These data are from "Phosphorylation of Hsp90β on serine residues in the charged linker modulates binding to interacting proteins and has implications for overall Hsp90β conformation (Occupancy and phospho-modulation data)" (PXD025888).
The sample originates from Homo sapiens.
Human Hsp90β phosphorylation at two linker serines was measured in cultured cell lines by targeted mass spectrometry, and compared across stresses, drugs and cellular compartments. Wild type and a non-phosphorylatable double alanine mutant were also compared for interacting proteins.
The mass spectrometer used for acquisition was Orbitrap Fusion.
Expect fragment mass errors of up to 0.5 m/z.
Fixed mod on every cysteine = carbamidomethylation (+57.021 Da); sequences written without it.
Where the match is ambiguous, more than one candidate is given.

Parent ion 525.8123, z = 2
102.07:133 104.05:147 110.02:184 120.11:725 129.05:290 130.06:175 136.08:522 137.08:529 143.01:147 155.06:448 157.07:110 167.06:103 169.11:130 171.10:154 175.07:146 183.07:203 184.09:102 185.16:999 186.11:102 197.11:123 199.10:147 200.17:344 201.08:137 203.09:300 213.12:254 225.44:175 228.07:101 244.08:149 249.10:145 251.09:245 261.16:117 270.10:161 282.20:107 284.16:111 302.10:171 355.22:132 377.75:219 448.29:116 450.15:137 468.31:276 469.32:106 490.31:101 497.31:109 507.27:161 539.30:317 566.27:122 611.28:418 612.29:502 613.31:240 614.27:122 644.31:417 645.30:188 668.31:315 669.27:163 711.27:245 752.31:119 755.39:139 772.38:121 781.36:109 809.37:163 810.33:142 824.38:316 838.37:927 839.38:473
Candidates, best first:
#1 LVGLEAPSVR(+10.01)	0.99
Modified residues: a heavy SILAC label on R10
Elemental formula: C40[13C]6H81N9[15N]4O14
Theoretical neutral mass: 1049.6109 Da
Backbone bonds with an ion: 6 of 9
Protein match: Retinol dehydrogenase 13 (RDH13, Q8NBN7)
Position in protein: 316-325
Organism: Homo sapiens
Neutral mass: 1049.610 Da
Peak identities:
185.16: a2 or y1
838.37: y8
839.38: y8 13C
539.30: y5
668.31: y6
468.31: y4
213.12: b2
669.27: y6 13C
270.10: b3 or y5^2
355.22: a4
284.16: y2
781.36: y7
469.32: y4 13C
167.06: y1-H2O